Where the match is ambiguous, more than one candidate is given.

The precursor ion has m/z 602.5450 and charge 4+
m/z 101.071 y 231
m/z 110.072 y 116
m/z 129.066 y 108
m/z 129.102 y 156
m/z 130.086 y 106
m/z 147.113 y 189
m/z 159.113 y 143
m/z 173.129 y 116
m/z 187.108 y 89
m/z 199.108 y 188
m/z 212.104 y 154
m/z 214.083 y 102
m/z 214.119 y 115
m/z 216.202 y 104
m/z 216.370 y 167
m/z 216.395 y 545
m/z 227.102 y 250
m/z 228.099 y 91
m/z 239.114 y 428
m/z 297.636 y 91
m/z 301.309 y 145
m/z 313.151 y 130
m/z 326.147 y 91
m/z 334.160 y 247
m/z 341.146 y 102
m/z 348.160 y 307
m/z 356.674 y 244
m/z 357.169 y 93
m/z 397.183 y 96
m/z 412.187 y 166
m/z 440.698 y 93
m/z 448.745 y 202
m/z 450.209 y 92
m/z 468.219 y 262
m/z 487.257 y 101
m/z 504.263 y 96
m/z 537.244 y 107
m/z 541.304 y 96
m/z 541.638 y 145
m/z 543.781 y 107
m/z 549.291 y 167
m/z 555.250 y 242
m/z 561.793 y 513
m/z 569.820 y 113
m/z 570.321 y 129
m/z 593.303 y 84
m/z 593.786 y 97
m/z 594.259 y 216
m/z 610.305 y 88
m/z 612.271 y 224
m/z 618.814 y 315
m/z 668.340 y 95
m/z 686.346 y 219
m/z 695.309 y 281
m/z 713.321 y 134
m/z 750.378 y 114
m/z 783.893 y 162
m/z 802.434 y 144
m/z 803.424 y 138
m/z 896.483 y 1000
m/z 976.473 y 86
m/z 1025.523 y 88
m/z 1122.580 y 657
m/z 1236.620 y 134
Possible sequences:
1. THSAASGTQGSSVNPEPLHSSLDK - 99%
Modified residues: none
Theoretical neutral mass: 2406.1411 Da
Precursor mass error: +4.0 ppm
Explained intensity: 71%
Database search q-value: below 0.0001
Assigned peaks: 896.483 y8, 1122.580 y10, 561.793 y10²⁺, 239.114 b2, 618.814 y11²⁺, 348.160 b8-H2O²⁺, 695.309 b8-H2O, 468.219 b5, 227.102 PE internal, 555.250 b6, 101.071 imm(Q), 612.271 b7, 686.346 y6, 594.259 b7-H2O, 448.745 y8²⁺, 147.113 y1, 199.108 PE-CO internal, 549.291 y5, 412.187 b9-H2O²⁺, 783.893 y15²⁺, 129.102 y1-H2O, 212.104 NP internal, 159.113 SV-CO internal, 713.321 b8, 1236.620 y11, 110.072 imm(H), 214.119 VN internal, 537.244 b6-H2O, 130.086 y1-NH3, 341.146 NPE internal, 504.263 y9-H2O²⁺, 397.183 b4, 357.169 b8²⁺, 440.698 b10-H2O²⁺, 450.209 b5-H2O, 326.147 b3, 297.636 b7-H2O²⁺, 187.108 SV internal, 610.305 y11-NH3²⁺, 1025.523 y9

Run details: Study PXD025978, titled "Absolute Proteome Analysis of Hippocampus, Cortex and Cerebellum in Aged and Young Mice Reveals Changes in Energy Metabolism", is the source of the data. Species: Mus musculus. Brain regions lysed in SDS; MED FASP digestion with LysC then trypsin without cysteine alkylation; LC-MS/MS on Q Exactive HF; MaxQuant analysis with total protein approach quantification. Experimental condition: strain: C57BL/10J; extract: SDS lysate, MED FASP LysC and trypsin digest. The proteins underwent trypsin digestion. Instrument: Q Exactive HF; fragmentation: HCD.